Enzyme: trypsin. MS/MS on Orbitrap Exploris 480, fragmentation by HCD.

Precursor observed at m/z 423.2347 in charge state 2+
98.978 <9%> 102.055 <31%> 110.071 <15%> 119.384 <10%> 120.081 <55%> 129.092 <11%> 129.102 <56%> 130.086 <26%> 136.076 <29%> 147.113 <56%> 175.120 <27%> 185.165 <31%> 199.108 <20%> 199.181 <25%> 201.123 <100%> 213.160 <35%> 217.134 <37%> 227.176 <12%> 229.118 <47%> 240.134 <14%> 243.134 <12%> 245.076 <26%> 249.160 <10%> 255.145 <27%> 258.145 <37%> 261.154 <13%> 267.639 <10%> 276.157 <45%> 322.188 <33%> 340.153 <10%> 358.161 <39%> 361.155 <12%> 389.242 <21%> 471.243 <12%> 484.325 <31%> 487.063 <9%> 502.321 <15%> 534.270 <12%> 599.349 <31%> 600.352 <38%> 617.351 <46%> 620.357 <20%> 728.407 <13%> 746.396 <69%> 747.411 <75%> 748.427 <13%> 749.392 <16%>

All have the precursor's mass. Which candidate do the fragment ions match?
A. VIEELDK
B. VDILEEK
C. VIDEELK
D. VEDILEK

Selected: D, VEDILEK.

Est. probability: 0.99
Assigned peaks: 147.113 y1, 276.157 y2, 389.242 y3, 502.321 y4, 617.351 y5, 746.396 y6, 229.118 b2, 129.102 y1-H2O, 130.086 y1-NH3, 258.145 y2-H2O, 599.349 y5-H2O, 201.123 a2, 340.153 EDI-H2O internal, 358.161 EDI internal, 471.243 EDIL internal, 102.055 imm(E)